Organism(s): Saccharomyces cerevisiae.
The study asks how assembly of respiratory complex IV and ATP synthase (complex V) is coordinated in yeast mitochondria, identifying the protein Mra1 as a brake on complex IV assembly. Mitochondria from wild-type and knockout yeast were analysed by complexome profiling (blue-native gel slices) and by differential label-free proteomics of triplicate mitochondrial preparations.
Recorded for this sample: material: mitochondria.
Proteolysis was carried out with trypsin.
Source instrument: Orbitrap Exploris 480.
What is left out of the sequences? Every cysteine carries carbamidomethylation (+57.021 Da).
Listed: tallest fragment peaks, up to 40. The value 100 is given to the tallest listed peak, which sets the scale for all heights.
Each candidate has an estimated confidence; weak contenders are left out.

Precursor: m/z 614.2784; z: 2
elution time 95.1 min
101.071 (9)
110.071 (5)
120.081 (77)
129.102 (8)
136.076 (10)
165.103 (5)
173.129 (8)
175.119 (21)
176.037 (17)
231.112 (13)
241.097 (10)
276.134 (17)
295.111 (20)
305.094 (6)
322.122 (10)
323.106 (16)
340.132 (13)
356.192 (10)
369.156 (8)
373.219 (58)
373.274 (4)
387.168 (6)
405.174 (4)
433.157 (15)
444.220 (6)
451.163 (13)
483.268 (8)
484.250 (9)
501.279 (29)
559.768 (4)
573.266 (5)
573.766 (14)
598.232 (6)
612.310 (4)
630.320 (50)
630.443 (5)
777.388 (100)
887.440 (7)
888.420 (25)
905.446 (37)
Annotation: 175.119 -> y1 +R; 373.219 -> y3 +PT; 501.279 -> y4 +Q; 630.320 -> y5 +E; 777.388 -> y6 +F; 905.446 -> y7 +Q; 176.037 -> b1 +(fo)-M(ox); 323.106 -> b2 +F; 451.163 -> b3 +Q; 598.232 -> b4 +F; 356.192 -> y3-NH3; 483.268 -> y4-H2O; 484.250 -> y4-NH3; 612.310 -> y5-H2O; 887.440 -> y7-H2O; 888.420 -> y7-NH3; 444.220 -> y7-H2O²⁺; 305.094 -> b2-H2O; 387.168 -> b3-CH4SO; 433.157 -> b3-H2O; 295.111 -> a2; 276.134 -> int FQ; 405.174 -> int QFE; 101.071 -> Q immonium; 120.081 -> F immonium
Proposed peptide: (fo)-M(ox)FQFEQPTR, probability 90%
Modifications: formylation on the N-terminus and oxidation on M1 | Molecular formula: C54H78N14O17S | Precursor error: +2.6 ppm | Share of listed intensity explained: 83% | Cleavages seen: 7 of 8 | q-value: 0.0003 | Taxon: Saccharomyces cerevisiae | Residues the ladder does not order: P7-T8